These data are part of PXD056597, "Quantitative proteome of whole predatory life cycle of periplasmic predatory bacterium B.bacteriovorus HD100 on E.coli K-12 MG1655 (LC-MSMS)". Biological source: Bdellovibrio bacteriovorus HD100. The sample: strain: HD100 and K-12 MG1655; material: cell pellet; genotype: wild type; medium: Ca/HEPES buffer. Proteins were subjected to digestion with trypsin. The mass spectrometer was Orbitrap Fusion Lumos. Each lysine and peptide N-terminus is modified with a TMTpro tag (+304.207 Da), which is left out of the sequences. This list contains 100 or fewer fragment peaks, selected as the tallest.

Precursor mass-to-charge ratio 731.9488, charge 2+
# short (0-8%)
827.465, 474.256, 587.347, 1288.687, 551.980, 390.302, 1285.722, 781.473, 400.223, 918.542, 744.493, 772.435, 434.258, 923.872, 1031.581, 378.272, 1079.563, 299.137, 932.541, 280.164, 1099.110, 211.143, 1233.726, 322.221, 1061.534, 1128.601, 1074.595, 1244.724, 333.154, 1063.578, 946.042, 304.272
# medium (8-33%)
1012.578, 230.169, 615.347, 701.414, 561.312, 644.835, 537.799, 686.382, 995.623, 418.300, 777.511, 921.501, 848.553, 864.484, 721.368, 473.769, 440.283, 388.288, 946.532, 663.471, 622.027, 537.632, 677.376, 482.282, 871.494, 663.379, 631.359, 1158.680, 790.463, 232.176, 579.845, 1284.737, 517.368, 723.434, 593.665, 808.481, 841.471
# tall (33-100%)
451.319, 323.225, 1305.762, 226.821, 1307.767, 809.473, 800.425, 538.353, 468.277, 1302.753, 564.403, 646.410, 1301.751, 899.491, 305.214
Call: YFANVLK
Estimated probability: 0.99
Chemical formula: C58[13C]14H113N11[15N]4O16 | Mass error: -0.7 ppm | Share of listed intensity explained: 34% | Bonds covered: 6 of 6 | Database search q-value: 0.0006 | Protein match: Methyltransferase (Bd0975, Q6MP88) | Residues: 148-154 | Order taken from the database: none
Fragment matches:
m/z 451.319: y1
m/z 564.403: y2
m/z 663.471: y3
m/z 777.511: y4
m/z 848.553: y5
m/z 995.623: y6
m/z 468.277: b1
m/z 615.347: b2
m/z 686.382: b3
m/z 800.425: b4
m/z 899.491: b5
m/z 1012.578: b6
m/z 440.283: a1
m/z 587.347: a2
m/z 772.435: a4
m/z 871.494: a5
m/z 723.434: parent-NH3²⁺
m/z 333.154: internal FAN
m/z 305.214: whole tag